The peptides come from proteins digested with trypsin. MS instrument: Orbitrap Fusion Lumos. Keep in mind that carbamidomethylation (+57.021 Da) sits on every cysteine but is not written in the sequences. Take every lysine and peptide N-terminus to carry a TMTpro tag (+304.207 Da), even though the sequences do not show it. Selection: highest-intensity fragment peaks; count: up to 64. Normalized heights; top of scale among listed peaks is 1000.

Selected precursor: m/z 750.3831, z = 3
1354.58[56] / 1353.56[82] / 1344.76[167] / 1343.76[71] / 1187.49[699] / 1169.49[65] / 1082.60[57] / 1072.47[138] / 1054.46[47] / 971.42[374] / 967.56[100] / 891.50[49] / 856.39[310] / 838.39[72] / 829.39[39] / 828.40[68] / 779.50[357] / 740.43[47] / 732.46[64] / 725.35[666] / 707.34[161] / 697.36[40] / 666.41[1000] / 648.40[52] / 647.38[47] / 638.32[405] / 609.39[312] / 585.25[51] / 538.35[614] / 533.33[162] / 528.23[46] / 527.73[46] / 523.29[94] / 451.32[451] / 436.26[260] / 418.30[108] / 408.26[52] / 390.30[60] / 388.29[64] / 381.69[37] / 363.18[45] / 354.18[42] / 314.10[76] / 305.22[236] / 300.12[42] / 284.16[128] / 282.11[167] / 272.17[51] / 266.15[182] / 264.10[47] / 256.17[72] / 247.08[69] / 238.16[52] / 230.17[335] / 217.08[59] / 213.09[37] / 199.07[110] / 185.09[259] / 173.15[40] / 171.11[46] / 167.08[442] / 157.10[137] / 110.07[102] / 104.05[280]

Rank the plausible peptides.
MSDSMDTDPSVLGASK
Match confidence: 0.99
Other possibilities: -

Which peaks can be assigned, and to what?
451.32 (y1), 538.35 (y2), 609.39 (y3), 666.41 (y4), 779.50 (y5), 436.26 (b1), 523.29 (b2), 638.32 (b3), 725.35 (b4), 856.39 (b5), 971.42 (b6), 1072.47 (b7), 1187.49 (b8), 648.40 (y4-H2O), 707.34 (b4-H2O), 838.39 (b5-H2O), 1054.46 (b7-H2O), 1169.49 (b8-H2O), 1353.56 (b10-H2O), 408.26 (a1), 697.36 (a4), 828.40 (a5), 157.10 (PS-CO internal), 167.08 (PS-H2O internal), 171.11 (LG internal), 185.09 (PS internal), 199.07 (DT-H2O internal), 213.09 (DP internal), 217.08 (DT internal), 247.08 (MD internal), 266.15 (PSV-H2O internal), 282.11 (DPS-H2O internal), 284.16 (PSV internal), 300.12 (DPS internal), 104.05 (Imm-M), 305.22 (tag ion)

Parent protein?
Ras-related protein Rab-3B (Rab3b, Q9CZT8), residues 187 to 202.